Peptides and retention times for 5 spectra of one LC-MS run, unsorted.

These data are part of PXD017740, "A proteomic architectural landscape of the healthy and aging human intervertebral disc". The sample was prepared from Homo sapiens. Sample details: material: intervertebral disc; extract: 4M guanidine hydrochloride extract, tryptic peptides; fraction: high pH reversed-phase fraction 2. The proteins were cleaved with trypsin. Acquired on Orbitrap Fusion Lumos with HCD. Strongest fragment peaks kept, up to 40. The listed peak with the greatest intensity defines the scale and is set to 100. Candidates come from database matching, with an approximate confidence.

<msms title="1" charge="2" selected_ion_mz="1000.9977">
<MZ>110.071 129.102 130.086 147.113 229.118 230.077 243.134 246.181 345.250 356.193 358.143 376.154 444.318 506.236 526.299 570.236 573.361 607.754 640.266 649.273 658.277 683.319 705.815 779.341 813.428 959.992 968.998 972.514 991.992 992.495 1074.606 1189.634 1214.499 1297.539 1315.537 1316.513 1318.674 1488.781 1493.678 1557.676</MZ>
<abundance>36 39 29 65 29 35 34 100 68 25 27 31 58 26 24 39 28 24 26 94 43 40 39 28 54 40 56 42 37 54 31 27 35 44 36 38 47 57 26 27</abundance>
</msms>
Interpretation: EVM(ox)HGIEDSEATLEVVVK - 0.99
Peak assignments: 147.11 is y1 | 246.18 is y2 | 345.25 is y3 | 444.32 is y4 | 573.36 is y5 | 1074.61 is y10 | 1189.63 is y11 | 1318.67 is y12 | 1488.78 is y14 | 813.43 is y15^2 | 229.12 is b2 | 376.15 is b3 | 570.24 is b5 | 683.32 is b6 | 1214.50 is b11 | 607.75 is b11^2 | 1315.54 is b12 | 658.28 is b12^2 | 1557.68 is b14 | 779.34 is b14^2 | 129.10 is y1-H2O | 130.09 is y1-NH3 | 358.14 is b3-H2O | 506.24 is b5-CH4SO | 1297.54 is b12-H2O | 649.27 is b12-H2O^2 | 705.82 is b13-H2O^2 | 1493.68 is b14-CH4SO | 969.00 is p-CH4SO^2 | 991.99 is p-H2O^2 | 243.13 is internal IE | 110.07 is immonium H | 992.50 is p-H2O^2+i
tR = 87.4 min

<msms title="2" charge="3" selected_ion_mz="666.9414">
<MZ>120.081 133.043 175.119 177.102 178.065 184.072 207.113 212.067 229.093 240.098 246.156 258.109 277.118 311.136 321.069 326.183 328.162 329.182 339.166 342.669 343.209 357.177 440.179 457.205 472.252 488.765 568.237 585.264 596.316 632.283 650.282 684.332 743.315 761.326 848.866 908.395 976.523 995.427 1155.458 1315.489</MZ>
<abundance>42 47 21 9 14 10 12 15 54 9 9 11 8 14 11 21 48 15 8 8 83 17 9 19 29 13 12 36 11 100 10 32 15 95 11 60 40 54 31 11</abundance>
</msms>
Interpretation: NNVEQVC(cam)C(cam)SFEC(cam)Q(deam)PAR - 0.99
Peak assignments: 175.12 is y1 | 246.16 is y2 | 343.21 is y3 | 472.25 is y4 | 632.28 is y5 | 761.33 is y6 | 908.40 is y7 | 995.43 is y8 | 1155.46 is y9 | 1315.49 is y10 | 229.09 is b2 | 328.16 is b3 | 457.21 is b4 | 585.26 is b5 | 684.33 is b6 | 326.18 is y3-NH3 | 743.32 is y6-H2O | 212.07 is b2-NH3 | 311.14 is b3-NH3 | 440.18 is b4-NH3 | 568.24 is b5-NH3 | 240.10 is internal EQ-H2O | 258.11 is internal EQ | 277.12 is internal FE | 321.07 is internal C(cam)C(cam) | 339.17 is internal VEQ-H2O | 357.18 is internal VEQ | 120.08 is immonium F | 133.04 is immonium C(cam)
tR = 64.9 min

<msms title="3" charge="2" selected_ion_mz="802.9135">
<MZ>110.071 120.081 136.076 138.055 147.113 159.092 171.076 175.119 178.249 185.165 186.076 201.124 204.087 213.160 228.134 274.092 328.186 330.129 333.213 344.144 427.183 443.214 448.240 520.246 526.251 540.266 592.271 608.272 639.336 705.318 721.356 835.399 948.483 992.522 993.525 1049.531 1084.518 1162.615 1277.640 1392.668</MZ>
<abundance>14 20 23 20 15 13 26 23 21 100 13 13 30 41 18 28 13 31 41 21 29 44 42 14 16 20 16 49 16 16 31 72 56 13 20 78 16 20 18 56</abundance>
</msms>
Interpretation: IVDDLTINLC(cam)N(deam)SVK - 0.99
Peak assignments: 147.11 is y1 | 333.21 is y3 | 448.24 is y4 | 608.27 is y5 | 721.36 is y6 | 835.40 is y7 | 948.48 is y8 | 1049.53 is y9 | 1162.62 is y10 | 1277.64 is y11 | 1392.67 is y12 | 213.16 is b2 | 328.19 is b3 | 443.21 is b4 | 185.17 is a2 | 228.13 is internal IN | 330.13 is internal VDD | 344.14 is internal DDL
tR = 109.4 min

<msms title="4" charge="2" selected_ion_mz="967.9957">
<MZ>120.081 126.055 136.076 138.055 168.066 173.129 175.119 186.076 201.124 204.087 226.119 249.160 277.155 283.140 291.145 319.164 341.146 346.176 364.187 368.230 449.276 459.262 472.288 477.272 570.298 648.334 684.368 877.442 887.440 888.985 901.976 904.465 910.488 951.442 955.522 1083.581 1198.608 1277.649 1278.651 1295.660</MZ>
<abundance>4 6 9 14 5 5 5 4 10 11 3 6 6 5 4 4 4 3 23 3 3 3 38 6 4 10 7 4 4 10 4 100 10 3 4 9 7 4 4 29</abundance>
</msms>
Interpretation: TVYLYPN(deam)QTGLPDPLSR - 0.98
Peak assignments: 175.12 is y1 | 472.29 is y4 | 684.37 is y6 | 955.52 is y9 | 1083.58 is y10 | 1198.61 is y11 | 1295.66 is y12 | 648.33 is y12^2 | 201.12 is b2 | 364.19 is b3 | 477.27 is b4 | 1277.65 is y12-H2O | 346.18 is b3-H2O | 459.26 is b4-H2O | 173.13 is a2 | 449.28 is a4 | 249.16 is internal YL-CO | 277.16 is internal YL | 341.15 is internal PN(deam)Q | 136.08 is immonium Y | 1278.65 is y12-H2O+i
tR = 131.4 min

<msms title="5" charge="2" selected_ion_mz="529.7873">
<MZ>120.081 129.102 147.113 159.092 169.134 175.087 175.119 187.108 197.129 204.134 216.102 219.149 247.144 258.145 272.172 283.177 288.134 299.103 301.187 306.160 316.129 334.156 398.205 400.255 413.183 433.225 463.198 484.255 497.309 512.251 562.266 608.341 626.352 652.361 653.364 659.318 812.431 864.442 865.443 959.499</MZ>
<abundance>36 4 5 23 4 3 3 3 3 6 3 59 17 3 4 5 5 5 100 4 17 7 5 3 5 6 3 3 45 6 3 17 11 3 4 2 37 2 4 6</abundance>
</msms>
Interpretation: VFWEPVPGK - 0.99
Peak assignments: 147.11 is y1 | 204.13 is y2 | 301.19 is y3 | 400.26 is y4 | 497.31 is y5 | 626.35 is y6 | 812.43 is y7 | 959.50 is y8 | 247.14 is b2 | 433.23 is b3 | 562.27 is b4 | 659.32 is b5 | 129.10 is y1-H2O | 187.11 is y2-NH3 | 283.18 is y3-H2O | 608.34 is y6-H2O | 398.21 is y7-NH3^2 | 219.15 is a2 | 169.13 is internal PV-CO | 197.13 is internal PV | 288.13 is internal WE-CO | 306.16 is internal FW-CO | 316.13 is internal WE | 334.16 is internal FW | 413.18 is internal WEP | 463.20 is internal FWE | 512.25 is internal WEPV | 120.08 is immonium F | 159.09 is immonium W
tR = 87.6 min